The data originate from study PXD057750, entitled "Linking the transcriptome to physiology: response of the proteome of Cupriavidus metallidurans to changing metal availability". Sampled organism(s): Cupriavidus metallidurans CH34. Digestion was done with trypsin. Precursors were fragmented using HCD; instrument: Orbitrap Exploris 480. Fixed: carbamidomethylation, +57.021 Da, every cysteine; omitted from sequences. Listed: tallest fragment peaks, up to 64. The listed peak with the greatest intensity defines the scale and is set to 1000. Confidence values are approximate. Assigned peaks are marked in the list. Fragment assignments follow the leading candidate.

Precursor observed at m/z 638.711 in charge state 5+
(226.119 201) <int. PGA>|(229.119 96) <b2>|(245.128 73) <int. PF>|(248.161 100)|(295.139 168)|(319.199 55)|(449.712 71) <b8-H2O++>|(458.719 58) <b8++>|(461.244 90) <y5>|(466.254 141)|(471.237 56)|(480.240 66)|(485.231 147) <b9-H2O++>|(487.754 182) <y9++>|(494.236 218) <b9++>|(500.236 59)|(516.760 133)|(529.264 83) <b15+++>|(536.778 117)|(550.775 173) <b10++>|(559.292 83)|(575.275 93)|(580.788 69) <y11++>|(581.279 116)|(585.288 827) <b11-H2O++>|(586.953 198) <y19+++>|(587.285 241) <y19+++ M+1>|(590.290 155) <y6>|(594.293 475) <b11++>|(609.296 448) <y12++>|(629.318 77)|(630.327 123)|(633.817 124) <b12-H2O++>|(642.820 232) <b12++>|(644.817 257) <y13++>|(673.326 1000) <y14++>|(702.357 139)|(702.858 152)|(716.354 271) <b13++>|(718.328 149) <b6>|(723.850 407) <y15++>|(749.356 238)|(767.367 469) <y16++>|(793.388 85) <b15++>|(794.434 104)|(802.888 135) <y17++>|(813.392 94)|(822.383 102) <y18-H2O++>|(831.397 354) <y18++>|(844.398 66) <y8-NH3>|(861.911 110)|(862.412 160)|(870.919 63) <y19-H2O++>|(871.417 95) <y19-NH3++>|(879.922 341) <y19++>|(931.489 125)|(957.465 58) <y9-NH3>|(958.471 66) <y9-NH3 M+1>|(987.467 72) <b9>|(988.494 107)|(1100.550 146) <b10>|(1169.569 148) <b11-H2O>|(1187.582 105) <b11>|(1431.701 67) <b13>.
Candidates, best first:
- VETHNHPTAISPFPGASTGAGGEIRDEGATGR (0.99)
Mods: none
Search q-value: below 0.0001
Residues whose order the peaks leave open: V1-E2, T3-H6, P7-T8, G22-E23, I24-D26, G28-R32